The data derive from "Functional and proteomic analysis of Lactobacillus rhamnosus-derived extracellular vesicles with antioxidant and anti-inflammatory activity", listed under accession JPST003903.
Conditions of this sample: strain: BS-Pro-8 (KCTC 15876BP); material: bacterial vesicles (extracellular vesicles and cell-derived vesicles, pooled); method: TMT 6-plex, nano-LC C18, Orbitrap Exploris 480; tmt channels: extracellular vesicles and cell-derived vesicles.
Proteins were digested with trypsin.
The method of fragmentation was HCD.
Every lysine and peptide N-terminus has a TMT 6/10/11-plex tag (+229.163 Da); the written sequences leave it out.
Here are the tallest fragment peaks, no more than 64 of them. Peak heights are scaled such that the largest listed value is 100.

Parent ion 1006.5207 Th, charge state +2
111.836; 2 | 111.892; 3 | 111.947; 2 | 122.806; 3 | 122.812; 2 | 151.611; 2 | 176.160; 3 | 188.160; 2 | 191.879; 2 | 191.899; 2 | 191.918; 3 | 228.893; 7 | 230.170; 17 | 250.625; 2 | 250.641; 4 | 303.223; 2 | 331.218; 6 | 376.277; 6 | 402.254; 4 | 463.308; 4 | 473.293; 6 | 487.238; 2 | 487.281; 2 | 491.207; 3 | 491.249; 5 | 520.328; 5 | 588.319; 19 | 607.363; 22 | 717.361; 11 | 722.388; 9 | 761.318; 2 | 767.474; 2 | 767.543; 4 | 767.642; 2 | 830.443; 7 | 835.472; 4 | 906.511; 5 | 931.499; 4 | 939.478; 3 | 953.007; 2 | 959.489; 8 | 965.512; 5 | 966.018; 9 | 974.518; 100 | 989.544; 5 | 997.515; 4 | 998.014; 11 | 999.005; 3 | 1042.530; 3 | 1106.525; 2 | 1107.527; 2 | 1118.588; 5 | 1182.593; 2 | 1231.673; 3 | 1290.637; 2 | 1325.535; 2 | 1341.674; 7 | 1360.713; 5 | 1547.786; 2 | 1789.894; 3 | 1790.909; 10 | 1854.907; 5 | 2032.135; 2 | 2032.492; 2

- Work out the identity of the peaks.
  376.277 = y_1 +K | 463.308 = y_2 +S | 520.328 = y_3 +G | 607.363 = y_4 +S | 722.388 = y_5 +D | 835.472 = y_6 +L | 906.511 = y_7 +A | 1182.593 = y_9 +EM(+15.99) | 331.218 = b_1 +T | 402.254 = b_2 +A | 473.293 = b_3 +A | 588.319 = b_4 +D | 717.361 = b_5 +E | 830.443 = b_6 +L | 959.489 = b_7 +E | 1106.525 = b_8 +M(+15.99) | 1290.637 = b_10 +AL | 989.544 = y_8-CH4SO | 1118.588 = y_9-CH4SO | 1231.673 = y_10-CH4SO | 1360.713 = y_11-CH4SO | 1042.530 = b_8-CH4SO | 1341.674 = b_11-CH4SO | 303.223 = a_1 | 931.499 = a_7 | 974.518 = precursor-CH4SO^2+ | 997.515 = precursor-H2O^2+ | 230.170 = cleaved tag | 1107.527 = b_8 M+1

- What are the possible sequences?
  TAADELEM(+15.99)ALDSGSK
P(correct): 99%

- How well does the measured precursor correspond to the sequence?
  A theoretical m/z of 1006.5165 puts the error at +4.1 ppm.

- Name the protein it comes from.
  DUF3800 domain-containing protein (CYJ91_09335, A0AAP8IYP3), residues 717 to 731; number of other genes with the same peptide: 2.